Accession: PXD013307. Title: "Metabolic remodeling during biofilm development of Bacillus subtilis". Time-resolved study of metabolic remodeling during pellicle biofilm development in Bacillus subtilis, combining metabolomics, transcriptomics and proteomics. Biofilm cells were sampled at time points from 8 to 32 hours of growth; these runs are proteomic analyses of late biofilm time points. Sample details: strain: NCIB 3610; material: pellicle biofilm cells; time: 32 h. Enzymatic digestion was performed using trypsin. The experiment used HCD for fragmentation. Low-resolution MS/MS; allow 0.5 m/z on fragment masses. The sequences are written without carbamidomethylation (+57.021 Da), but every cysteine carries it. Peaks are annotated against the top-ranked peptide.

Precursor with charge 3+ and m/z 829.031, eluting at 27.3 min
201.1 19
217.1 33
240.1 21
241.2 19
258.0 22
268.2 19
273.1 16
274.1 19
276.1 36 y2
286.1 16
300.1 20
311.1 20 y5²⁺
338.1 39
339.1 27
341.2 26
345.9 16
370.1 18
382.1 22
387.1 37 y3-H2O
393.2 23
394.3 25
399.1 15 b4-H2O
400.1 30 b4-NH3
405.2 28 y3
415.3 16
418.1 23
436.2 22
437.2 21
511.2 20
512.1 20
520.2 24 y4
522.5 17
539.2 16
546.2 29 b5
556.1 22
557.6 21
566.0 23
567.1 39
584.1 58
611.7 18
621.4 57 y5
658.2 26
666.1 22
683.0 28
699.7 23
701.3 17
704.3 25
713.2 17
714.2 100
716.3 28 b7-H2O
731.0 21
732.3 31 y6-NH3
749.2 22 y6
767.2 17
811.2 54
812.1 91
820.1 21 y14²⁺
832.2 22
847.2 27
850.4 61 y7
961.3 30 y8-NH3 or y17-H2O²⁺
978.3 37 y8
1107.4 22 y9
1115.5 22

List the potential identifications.
QSNSETSLVDTSEEQTQTDEEK (confidence 99%)

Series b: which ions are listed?
b5.

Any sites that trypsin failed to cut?
The peptide contains none.

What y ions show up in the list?
y2, y3, y4, y5, y6, y7, y8, y9 and y14.

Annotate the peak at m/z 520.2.
Peak m/z 520.2 -> y4: the last 4 residues (DEEK), charge 1+.